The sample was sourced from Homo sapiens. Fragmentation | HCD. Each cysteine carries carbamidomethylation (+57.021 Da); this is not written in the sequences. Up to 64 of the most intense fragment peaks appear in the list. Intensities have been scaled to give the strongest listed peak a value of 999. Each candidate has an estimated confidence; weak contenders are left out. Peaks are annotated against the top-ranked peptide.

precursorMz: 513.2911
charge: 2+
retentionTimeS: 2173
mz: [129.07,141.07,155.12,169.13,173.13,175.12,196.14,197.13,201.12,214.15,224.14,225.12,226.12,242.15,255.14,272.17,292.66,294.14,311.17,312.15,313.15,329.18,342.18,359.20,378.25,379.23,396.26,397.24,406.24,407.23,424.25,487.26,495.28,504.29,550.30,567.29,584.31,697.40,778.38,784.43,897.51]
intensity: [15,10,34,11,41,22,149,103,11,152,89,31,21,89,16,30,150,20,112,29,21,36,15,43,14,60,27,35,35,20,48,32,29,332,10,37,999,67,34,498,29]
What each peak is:
y5 584.31
y7 784.43
precursor-H2O(2+) 504.29
a2 214.15
y5(2+) 292.66
b3-H2O 311.17
b2-H2O 224.14
b2 242.15
y6 697.40
b4-H2O 424.25
y3 359.20
internal LS-CO 173.13
y5-NH3 567.29
b3 329.18
y4 487.26
b2-NH3 225.12
y2 272.17
b3-NH3 312.15
y8 897.51
y1 175.12
internal PQS 313.15
internal PQ 226.12
y2-NH3 255.14
y3-NH3 342.18
internal LS 201.12
Proposed peptide: QLSIPQSPR (99%)
PTMs: none
Calculated monoisotopic mass: 1024.5665 Da
Precursor mass error: +1.1 ppm
Intensity explained: 83%
Protein match: Serine/threonine-protein kinase 16 (STK16, O75716)
Location: 252-260
Taxon: Homo sapiens